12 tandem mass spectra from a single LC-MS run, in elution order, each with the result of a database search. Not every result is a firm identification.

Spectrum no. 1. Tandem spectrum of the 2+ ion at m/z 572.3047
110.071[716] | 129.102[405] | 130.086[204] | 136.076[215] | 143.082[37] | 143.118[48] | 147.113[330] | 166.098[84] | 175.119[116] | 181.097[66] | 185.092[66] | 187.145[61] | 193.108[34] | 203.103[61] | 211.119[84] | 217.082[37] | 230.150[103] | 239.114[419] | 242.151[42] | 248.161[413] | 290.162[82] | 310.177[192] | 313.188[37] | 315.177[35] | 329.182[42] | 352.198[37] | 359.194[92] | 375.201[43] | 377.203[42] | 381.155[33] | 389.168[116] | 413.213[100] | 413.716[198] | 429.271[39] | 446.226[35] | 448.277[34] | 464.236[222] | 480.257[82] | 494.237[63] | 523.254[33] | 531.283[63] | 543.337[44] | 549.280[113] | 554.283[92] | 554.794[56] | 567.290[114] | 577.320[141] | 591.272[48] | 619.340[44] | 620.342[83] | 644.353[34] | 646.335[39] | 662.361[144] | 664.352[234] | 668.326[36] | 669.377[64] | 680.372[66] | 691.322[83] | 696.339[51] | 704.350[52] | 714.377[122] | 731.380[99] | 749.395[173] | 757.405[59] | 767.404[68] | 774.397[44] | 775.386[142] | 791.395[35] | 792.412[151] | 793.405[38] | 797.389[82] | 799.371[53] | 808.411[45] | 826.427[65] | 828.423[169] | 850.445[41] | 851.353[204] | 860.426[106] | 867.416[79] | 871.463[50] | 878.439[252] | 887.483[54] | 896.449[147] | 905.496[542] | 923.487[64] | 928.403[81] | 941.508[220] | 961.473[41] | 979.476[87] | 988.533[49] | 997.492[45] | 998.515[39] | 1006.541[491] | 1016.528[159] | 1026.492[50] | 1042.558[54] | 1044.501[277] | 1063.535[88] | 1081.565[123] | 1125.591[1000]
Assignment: HTLQSLSETK, probability 75%; alternatively something unlisted, probability 25%
Annotated peaks: 147.113 y1, 248.161 y2, 377.203 y3, 464.236 y4, 577.320 y5, 664.352 y6, 792.412 y7, 905.496 y8, 1006.541 y9, 239.114 b2, 352.198 b3, 480.257 b4, 567.290 b5, 680.372 b6, 767.404 b7, 896.449 b8, 997.492 b9, 129.102 y1-H2O, 130.086 y1-NH3, 230.150 y2-H2O, 359.194 y3-H2O, 446.226 y4-H2O, 646.335 y6-H2O, 774.397 y7-H2O, 775.386 y7-NH3, 887.483 y8-H2O, 988.533 y9-H2O, 549.280 b5-H2O, 662.361 b6-H2O, 749.395 b7-H2O, 375.201 b7-H2O²⁺, 878.439 b8-H2O, 979.476 b9-H2O, 211.119 a2, 217.082 internal-SE, 242.151 internal-LQ, 329.182 internal-LQS, 110.071 Imm-H

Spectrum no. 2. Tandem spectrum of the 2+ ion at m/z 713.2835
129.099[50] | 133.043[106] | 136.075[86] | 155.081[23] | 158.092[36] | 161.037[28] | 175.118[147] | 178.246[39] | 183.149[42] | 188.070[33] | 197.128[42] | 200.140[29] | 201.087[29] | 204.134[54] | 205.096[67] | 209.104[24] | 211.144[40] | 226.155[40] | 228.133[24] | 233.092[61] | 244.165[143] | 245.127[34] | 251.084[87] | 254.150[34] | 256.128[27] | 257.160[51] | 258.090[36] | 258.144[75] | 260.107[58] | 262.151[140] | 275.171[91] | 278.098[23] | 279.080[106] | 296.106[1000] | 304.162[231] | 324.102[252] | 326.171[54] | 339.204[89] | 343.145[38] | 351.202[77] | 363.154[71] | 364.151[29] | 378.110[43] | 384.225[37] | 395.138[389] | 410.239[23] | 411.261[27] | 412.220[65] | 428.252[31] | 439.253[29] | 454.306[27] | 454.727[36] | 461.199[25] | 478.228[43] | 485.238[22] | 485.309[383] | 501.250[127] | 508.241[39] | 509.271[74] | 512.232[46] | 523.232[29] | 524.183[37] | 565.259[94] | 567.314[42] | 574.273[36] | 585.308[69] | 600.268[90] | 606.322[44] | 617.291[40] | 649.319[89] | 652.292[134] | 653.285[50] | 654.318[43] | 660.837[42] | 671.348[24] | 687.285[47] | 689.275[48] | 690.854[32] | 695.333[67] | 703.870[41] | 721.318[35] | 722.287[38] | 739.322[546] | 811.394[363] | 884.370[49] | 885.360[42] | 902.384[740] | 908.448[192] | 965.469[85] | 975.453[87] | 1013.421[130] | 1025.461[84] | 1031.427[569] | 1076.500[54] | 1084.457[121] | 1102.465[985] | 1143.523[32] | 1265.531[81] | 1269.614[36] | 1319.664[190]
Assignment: C[Carbamidomethyl]YAEYSSSSESR, probability 99%
Precursor error: +0.7 ppm; Explained intensity: 55%; Cleavages seen: 10 of 11; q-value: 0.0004; Order not fixed by the main ion series: S9-E10
Annotated peaks: 175.118 y1, 262.151 y2, 478.228 y4, 565.259 y5, 652.292 y6, 739.322 y7, 902.384 y8, 1031.427 y9, 1102.465 y10, 1265.531 y11, 324.102 b2, 395.138 b3, 524.183 b4, 158.092 y1-NH3, 245.127 y2-NH3, 461.199 y4-NH3, 721.318 y7-H2O, 722.287 y7-NH3, 884.370 y8-H2O, 885.360 y8-NH3, 1013.421 y9-H2O, 1084.457 y10-H2O, 133.043 a1, 296.106 a2, 201.087 internal-AE, 364.151 internal-YAE, 136.075 Imm-Y

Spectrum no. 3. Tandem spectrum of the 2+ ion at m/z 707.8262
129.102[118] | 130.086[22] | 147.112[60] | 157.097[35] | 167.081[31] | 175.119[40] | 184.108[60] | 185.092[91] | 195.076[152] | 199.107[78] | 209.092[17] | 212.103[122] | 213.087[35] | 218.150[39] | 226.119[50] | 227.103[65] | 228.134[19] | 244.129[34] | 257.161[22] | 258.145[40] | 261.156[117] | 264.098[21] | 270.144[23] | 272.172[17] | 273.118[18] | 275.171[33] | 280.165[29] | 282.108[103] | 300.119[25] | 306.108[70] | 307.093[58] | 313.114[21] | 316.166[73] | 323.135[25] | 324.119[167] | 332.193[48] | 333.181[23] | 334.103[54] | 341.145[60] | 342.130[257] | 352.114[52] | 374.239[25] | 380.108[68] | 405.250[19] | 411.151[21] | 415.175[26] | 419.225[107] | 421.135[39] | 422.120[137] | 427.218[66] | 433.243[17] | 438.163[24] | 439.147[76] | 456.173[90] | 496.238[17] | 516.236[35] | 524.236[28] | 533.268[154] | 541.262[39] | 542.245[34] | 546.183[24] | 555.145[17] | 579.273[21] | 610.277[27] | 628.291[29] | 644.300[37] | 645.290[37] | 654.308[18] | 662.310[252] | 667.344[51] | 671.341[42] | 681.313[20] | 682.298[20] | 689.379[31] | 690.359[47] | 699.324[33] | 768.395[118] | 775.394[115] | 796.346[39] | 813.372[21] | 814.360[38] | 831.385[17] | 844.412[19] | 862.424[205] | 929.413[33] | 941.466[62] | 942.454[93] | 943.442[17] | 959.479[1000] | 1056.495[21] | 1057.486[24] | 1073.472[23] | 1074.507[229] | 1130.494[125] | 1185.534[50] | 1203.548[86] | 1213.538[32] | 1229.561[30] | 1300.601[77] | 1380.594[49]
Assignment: unidentified

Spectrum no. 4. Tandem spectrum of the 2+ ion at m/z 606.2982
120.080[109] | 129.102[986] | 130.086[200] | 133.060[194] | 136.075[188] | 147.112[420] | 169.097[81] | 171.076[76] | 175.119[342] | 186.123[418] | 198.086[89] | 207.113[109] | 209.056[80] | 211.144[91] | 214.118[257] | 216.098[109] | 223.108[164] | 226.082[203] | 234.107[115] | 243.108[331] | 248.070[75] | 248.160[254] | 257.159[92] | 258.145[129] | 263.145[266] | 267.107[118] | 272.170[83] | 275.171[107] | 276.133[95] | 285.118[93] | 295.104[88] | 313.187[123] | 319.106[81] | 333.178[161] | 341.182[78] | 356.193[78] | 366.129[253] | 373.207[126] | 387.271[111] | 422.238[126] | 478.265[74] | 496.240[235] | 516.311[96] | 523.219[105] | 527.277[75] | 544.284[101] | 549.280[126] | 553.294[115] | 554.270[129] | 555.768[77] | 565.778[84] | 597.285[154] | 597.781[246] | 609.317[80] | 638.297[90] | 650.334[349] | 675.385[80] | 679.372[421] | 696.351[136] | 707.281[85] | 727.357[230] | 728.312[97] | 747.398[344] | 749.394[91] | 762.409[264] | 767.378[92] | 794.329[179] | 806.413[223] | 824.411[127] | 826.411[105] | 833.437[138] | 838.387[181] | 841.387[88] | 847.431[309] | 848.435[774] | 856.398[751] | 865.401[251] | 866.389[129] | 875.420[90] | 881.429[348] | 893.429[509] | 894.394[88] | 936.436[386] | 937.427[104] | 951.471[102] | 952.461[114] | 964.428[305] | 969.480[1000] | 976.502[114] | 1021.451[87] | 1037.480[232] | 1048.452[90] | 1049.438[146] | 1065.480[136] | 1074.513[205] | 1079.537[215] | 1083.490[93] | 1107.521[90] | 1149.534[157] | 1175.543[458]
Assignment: NQLEAESVATK with a sodium ion in place of a proton (+21.982 Da) (unlocalised), probability 90%
Annotated peaks: 147.112 y1, 248.160 y2, 727.357 y7, 856.398 y8, 969.480 y9, 549.280 y10²⁺, 243.108 b2, 356.193 b3, 794.329 b7, 964.428 b9, 1065.480 b10, 129.102 y1-H2O, 130.086 y1-NH3, 838.387 y8-H2O, 951.471 y9-H2O, 952.461 y9-NH3, 1079.537 y10-H2O, 226.082 b2-NH3, 1048.452 b10-NH3, 936.436 a9, 1037.480 a10, 597.285 precursor-H2O²⁺, 597.781 precursor-NH3²⁺, 258.145 internal-SVA

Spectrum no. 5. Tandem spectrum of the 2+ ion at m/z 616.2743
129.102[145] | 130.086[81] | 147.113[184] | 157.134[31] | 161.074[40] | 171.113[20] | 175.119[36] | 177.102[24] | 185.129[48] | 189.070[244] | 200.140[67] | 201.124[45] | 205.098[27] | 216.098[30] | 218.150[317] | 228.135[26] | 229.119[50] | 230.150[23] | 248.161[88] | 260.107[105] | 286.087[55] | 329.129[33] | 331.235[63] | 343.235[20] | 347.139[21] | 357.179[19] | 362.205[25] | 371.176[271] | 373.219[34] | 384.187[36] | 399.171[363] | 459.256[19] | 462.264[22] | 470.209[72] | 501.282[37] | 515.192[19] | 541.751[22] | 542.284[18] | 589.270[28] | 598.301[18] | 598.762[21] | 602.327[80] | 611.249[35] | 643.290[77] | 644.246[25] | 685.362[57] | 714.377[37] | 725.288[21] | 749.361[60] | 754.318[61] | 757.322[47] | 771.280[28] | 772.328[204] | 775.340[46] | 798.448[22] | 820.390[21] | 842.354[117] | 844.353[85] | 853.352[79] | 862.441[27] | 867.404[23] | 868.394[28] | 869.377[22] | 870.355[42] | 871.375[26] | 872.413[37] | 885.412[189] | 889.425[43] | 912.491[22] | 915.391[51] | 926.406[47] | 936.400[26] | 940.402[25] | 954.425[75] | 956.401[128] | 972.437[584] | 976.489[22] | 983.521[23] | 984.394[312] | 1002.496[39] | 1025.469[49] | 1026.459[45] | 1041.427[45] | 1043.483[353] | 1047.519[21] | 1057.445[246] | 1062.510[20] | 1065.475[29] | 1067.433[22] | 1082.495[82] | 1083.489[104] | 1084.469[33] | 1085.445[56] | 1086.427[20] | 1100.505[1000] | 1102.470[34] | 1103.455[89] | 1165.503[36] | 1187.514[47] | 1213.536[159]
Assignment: MGASLEC[Carbamidomethyl]VNTK plus a sodium ion in place of a proton (+21.982 Da), site not determined, probability 90%
Annotated peaks: 147.113 y1, 248.161 y2, 362.205 y3, 772.328 y6, 885.412 y7, 972.437 y8, 1043.483 y9, 1100.505 y10, 189.070 b2, 260.107 b3, 347.139 b4, 611.249 b6, 771.280 b7, 870.355 b8, 984.394 b9, 1085.445 b10, 129.102 y1-H2O, 130.086 y1-NH3, 230.150 y2-H2O, 754.318 y6-H2O, 867.404 y7-H2O, 868.394 y7-NH3, 1025.469 y9-H2O, 1026.459 y9-NH3, 1082.495 y10-H2O, 541.751 y10-H2O²⁺, 329.129 b4-H2O, 1067.433 b10-H2O, 161.074 a2, 842.354 a8, 956.401 a9, 1057.445 a10, 201.124 internal-SL, 216.098 internal-NT, 1083.489 y10-H2O isotope

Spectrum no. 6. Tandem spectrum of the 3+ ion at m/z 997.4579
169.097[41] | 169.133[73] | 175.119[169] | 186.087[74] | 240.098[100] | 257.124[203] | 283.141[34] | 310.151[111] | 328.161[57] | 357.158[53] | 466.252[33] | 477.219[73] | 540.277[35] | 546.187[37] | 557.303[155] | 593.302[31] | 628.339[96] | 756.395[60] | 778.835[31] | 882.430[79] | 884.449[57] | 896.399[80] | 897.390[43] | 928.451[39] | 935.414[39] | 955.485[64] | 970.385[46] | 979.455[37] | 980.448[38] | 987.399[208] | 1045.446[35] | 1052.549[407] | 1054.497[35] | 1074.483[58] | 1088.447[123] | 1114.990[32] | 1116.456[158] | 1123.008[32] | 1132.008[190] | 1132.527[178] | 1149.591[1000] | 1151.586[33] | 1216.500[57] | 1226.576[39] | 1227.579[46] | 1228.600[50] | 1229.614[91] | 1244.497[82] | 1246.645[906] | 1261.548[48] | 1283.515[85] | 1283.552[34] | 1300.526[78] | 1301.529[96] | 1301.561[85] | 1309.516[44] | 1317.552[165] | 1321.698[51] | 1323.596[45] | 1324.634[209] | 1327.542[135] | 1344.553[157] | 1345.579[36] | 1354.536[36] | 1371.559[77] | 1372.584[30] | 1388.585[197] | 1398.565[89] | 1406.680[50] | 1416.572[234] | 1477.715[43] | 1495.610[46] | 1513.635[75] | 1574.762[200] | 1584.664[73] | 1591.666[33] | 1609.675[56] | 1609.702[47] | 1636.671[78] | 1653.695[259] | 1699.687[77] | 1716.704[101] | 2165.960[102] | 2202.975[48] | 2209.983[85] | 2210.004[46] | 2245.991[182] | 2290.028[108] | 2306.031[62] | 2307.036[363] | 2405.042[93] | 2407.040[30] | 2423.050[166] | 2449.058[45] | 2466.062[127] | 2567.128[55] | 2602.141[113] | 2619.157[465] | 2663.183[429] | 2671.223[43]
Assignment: QGAAPVC[Carbamidomethyl]PPAEQTAPAC[Carbamidomethyl]PPPAQQAPVGER with a calcium ion in place of two protons (+37.947 Da) (unlocalised), probability 90%
Annotated peaks: 175.119 y1, 557.303 y5, 628.339 y6, 756.395 y7, 884.449 y8, 955.485 y9, 1052.549 y10, 1149.591 y11, 1246.645 y12, 1406.680 y13, 1477.715 y14, 1574.762 y15, 2210.004 y21, 2307.036 y22, 2663.183 y25, 186.087 b2, 257.124 b3, 328.161 b4, 1116.456 b11, 1244.497 b12, 1416.572 b14, 1513.635 b15, 1584.664 b16, 540.277 y5-NH3, 1229.614 y12-NH3, 2290.028 y22-NH3, 2449.058 y23-H2O, 1323.596 y25-NH3²⁺, 240.098 b3-NH3, 310.151 b4-H2O, 1327.542 b13-H2O, 1398.565 b14-H2O, 1495.610 b15-H2O, 1088.447 a11, 1216.500 a12, 1388.585 a14, 169.097 internal-AP, 357.158 internal-PVC[Carbamidomethyl], 593.302 internal-PPAQQA

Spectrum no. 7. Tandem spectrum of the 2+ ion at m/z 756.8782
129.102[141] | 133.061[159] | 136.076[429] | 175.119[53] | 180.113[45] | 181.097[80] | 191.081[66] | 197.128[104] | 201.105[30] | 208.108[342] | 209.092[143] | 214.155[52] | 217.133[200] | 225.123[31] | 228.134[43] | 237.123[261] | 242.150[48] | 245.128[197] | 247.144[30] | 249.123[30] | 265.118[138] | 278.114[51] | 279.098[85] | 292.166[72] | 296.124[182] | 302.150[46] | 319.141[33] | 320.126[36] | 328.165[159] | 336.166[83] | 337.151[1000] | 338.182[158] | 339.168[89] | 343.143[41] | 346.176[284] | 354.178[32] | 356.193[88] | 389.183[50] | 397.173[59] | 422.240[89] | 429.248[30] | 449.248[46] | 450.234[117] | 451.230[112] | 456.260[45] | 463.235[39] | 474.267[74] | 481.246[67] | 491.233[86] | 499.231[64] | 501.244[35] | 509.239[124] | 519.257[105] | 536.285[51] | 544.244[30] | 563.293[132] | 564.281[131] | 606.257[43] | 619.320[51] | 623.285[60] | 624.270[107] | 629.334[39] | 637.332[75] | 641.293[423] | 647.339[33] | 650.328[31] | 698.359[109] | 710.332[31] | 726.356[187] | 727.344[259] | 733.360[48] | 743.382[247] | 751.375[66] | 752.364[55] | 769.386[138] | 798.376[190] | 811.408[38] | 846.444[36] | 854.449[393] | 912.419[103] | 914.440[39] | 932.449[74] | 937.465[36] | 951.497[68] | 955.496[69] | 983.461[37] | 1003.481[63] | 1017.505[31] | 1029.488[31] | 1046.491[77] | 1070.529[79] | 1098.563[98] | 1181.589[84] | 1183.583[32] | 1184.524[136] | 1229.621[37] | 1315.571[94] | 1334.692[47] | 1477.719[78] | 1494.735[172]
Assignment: QPQLNYKPFTYN, probability 99%
Precursor error: +0.6 ppm; Explained intensity: 65%; Cleavages seen: 9 of 11; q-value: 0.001; Order not fixed by the main ion series: Q1-Q3
Annotated peaks: 133.061 y1, 296.124 y2, 397.173 y3, 544.244 y4, 641.293 y5, 769.386 y6, 932.449 y7, 1046.491 y8, 354.178 b3, 278.114 y2-H2O, 279.098 y2-NH3, 623.285 y5-H2O, 624.270 y5-NH3, 751.375 y6-H2O, 752.364 y6-NH3, 914.440 y7-H2O, 208.108 b2-H2O, 209.092 b2-NH3, 336.166 b3-H2O, 337.151 b3-NH3, 449.248 b4-H2O, 450.234 b4-NH3, 563.293 b5-H2O, 564.281 b5-NH3, 726.356 b6-H2O, 727.344 b6-NH3, 854.449 b7-H2O, 951.497 b8-H2O, 1098.563 b9-H2O, 214.155 internal-QL-CO, 217.133 internal-PF-CO, 228.134 internal-LN, 237.123 internal-TY-CO, 242.150 internal-QL, 245.128 internal-PF, 249.123 internal-FT, 265.118 internal-TY, 292.166 internal-YK, 328.165 internal-PFT-H2O, 346.176 internal-PFT, 356.193 internal-QLN, 474.267 internal-KPFT, 509.239 internal-PFTY, 519.257 internal-QLNY, 536.285 internal-YKPF, 136.076 Imm-Y

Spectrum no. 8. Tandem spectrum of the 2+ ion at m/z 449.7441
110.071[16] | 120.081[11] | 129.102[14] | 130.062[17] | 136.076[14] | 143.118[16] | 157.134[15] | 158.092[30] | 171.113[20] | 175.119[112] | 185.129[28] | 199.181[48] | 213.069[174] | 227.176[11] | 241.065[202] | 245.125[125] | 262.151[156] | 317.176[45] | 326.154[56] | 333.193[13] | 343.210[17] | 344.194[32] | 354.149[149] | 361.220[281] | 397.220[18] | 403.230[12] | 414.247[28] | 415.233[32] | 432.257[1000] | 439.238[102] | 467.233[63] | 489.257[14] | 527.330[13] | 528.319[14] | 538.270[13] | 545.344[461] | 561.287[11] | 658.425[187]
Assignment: C[Pyro-carbamidomethyl]PIIAVSR, probability 75%; alternatively something unlisted, probability 25%
Annotated peaks: 175.119 y1, 262.151 y2, 361.220 y3, 432.257 y4, 545.344 y5, 658.425 y6, 241.065 b2, 354.149 b3, 467.233 b4, 538.270 b5, 158.092 y1-NH3, 245.125 y2-NH3, 343.210 y3-H2O, 344.194 y3-NH3, 414.247 y4-H2O, 415.233 y4-NH3, 527.330 y5-H2O, 528.319 y5-NH3, 213.069 a2, 326.154 a3, 439.238 a4, 143.118 internal-AV-CO, 157.134 internal-IA-CO, 171.113 internal-AV, 185.129 internal-IA, 199.181 internal-II-CO, 227.176 internal-II

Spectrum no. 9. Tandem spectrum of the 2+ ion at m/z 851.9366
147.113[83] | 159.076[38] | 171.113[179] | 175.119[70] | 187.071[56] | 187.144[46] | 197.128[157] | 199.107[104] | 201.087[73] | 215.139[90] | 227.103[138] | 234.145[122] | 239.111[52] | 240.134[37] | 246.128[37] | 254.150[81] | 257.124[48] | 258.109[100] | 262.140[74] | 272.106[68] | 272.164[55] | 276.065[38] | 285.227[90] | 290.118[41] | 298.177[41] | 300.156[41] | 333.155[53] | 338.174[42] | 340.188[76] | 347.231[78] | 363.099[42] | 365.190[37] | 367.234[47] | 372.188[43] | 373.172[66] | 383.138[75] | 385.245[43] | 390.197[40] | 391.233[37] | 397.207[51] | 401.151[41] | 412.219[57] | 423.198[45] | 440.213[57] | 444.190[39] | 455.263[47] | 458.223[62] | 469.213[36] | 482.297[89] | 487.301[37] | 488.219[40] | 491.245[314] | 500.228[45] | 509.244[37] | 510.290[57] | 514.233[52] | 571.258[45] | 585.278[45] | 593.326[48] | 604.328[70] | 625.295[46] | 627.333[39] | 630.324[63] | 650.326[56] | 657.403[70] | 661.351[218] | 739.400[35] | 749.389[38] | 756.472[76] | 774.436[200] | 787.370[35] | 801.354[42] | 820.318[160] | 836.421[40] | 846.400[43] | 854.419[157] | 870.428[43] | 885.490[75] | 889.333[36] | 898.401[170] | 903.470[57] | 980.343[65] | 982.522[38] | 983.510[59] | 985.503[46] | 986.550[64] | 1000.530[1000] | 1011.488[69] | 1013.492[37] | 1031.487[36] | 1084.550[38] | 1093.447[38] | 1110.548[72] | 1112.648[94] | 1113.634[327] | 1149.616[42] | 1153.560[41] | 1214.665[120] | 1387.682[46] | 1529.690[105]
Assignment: VAEGMTLPELGLTQDK as its M+1 isotope, probability 90%
Explained intensity: 41%; Cleavages seen: 12 of 15; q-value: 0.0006; Order not fixed by the main ion series: V1-A2, G4-M5, T6-L7
Annotated peaks: 147.113 y1, 262.140 y2, 390.197 y3, 491.245 y4, 604.328 y5, 661.351 y6, 774.436 y7, 903.470 y8, 1000.530 y9, 1214.665 y11, 171.113 b2, 300.156 b3, 488.219 b5, 372.188 y3-H2O, 373.172 y3-NH3, 982.522 y9-H2O, 983.510 y9-NH3, 571.258 b6-H2O, 272.164 a3, 258.109 internal-AEG, 272.106 internal-GMT-H2O, 290.118 internal-GMT, 340.188 internal-LPE, 385.245 internal-LGLT, 397.207 internal-PELG, 458.223 internal-LTQD, 510.290 internal-PELGL

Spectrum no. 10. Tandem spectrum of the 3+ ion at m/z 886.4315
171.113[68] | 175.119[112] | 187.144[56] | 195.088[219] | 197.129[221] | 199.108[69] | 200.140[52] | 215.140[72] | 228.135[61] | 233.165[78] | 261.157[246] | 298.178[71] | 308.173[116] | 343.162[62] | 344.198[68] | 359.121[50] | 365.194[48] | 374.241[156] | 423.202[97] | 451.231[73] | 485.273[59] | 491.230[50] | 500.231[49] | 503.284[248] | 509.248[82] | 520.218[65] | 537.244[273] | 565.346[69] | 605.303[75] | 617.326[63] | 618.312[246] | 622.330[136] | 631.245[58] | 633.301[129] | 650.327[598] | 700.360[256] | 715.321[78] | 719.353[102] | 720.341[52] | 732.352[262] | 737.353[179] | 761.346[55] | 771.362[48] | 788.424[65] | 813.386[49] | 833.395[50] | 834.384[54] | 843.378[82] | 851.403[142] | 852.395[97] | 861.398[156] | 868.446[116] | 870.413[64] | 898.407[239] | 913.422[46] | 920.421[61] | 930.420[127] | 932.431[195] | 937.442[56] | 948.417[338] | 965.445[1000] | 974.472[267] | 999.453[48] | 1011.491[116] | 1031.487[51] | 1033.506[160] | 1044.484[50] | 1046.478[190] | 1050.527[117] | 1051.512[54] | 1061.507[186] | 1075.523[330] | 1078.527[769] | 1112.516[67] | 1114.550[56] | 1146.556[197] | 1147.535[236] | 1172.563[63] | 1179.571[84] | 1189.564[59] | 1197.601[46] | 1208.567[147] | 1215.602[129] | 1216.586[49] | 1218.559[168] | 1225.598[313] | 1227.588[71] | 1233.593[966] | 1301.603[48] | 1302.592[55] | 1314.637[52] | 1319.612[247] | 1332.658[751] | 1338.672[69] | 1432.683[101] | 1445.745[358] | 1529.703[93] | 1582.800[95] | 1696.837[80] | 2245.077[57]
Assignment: GHLDNISNNLFLTATNAENN[Deamidated]ELNK, probability 70%; alternatively GHLDNISNNLFLTATNAEN[Deamidated]NELNK, probability 30%
Localization is not certain.
Annotated peaks (first sequence): 261.157 y2, 374.241 y3, 503.284 y4, 618.312 y5, 732.352 y6, 861.398 y7, 932.431 y8, 1046.478 y9, 1147.535 y10, 1218.559 y11, 1319.612 y12, 1432.683 y13, 195.088 b2, 308.173 b3, 423.202 b4, 537.244 b5, 650.327 b6, 737.353 b7, 851.403 b8, 965.445 b9, 1078.527 b10, 1225.598 b11, 1338.672 b12, 485.273 y4-H2O, 715.321 y6-NH3, 843.378 y7-H2O, 1301.603 y12-H2O, 1302.592 y12-NH3, 520.218 b5-NH3, 633.301 b6-NH3, 719.353 b7-H2O, 720.341 b7-NH3, 833.395 b8-H2O, 834.384 b8-NH3, 948.417 b9-NH3, 1061.507 b10-NH3, 1208.567 b11-NH3, 1011.491 b19-H2O²⁺, 509.248 a5, 622.330 a6, 1197.601 a11, 187.144 internal-LT-CO, 197.129 internal-LT-H2O, 200.140 internal-NI-CO, 215.140 internal-LT, 228.135 internal-NI, 343.162 internal-LDN, 359.121 internal-ENN[Deamidated]

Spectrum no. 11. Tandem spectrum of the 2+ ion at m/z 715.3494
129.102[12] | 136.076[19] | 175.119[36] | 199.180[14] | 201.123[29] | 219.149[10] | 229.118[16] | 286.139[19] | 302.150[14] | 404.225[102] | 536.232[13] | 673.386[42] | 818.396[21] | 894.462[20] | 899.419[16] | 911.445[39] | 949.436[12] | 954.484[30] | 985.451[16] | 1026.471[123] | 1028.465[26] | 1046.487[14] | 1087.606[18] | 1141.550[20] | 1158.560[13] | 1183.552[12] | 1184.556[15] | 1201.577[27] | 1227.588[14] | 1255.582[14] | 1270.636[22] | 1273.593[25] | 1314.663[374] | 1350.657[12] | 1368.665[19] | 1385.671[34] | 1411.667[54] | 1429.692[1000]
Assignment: DLGVEYVIDATGR, carrying a sodium ion in place of a proton (+21.982 Da) at an undetermined site, probability 90%
Annotated peaks: 175.119 y1, 404.225 y4, 894.462 y8, 1201.577 y11, 1314.663 y12, 229.118 b2, 286.139 b3, 536.232 b5, 911.445 b8, 1026.471 b9, 1255.582 b12, 1028.465 y9-NH3, 1184.556 y11-NH3, 201.123 a2, 1227.588 a12, 1429.692 precursor, 136.076 Imm-Y

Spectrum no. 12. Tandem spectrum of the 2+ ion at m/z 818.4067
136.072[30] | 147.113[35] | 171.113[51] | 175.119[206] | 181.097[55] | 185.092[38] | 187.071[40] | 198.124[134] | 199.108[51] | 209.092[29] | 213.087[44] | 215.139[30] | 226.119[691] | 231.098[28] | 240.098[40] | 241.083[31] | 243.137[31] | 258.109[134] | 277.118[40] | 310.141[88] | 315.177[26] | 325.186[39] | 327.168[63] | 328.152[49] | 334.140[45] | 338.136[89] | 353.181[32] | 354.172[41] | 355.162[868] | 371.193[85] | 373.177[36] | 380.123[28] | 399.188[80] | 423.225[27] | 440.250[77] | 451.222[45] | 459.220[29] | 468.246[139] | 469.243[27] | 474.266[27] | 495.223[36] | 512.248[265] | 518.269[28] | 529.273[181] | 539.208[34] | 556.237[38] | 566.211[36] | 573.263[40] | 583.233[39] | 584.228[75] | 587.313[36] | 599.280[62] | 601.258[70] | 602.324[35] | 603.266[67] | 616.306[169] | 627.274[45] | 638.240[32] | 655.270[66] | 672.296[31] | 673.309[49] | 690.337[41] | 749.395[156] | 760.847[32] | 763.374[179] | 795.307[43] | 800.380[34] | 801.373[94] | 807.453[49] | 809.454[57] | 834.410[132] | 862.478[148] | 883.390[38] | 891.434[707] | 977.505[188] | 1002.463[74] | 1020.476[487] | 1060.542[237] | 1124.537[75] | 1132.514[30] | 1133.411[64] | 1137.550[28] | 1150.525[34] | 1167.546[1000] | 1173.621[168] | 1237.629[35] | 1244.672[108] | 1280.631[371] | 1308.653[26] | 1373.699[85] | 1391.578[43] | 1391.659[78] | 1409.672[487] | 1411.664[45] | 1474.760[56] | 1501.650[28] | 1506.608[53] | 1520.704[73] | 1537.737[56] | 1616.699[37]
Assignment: PTEALM[Oxidation]DIFQAIDR, probability 90%
Precursor error: +0.9 ppm; Explained intensity: 19%; Cleavages seen: 10 of 13; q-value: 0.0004; Order not fixed by the main ion series: P1-T2, A11-D13
Annotated peaks: 175.119 y1, 474.266 y4, 602.324 y5, 749.395 y6, 862.478 y7, 977.505 y8, 1124.537 y9, 1237.629 y10, 1308.653 y11, 199.108 b2, 328.152 b3, 399.188 b4, 423.225 y7-NH3²⁺, 1060.542 y9-CH4SO, 1173.621 y10-CH4SO, 1244.672 y11-CH4SO, 1373.699 y12-CH4SO, 1474.760 y13-CH4SO, 181.097 b2-H2O, 310.141 b3-H2O, 171.113 a2, 371.193 a4

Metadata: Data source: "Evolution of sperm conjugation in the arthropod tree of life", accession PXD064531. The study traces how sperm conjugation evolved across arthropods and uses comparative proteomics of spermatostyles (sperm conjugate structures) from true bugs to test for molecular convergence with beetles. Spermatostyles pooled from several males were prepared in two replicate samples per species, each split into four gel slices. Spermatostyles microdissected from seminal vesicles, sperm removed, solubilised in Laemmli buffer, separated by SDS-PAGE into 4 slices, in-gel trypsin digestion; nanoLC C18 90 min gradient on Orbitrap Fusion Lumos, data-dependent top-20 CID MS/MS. Conditions of this sample: organism: Cuerna striata; material: spermatostyles (pooled from several males); extract: SDS-PAGE gel slice, in-gel tryptic digest; fraction: gel slice 2. The digesting enzyme was trypsin. The instrument was Orbitrap Fusion Lumos.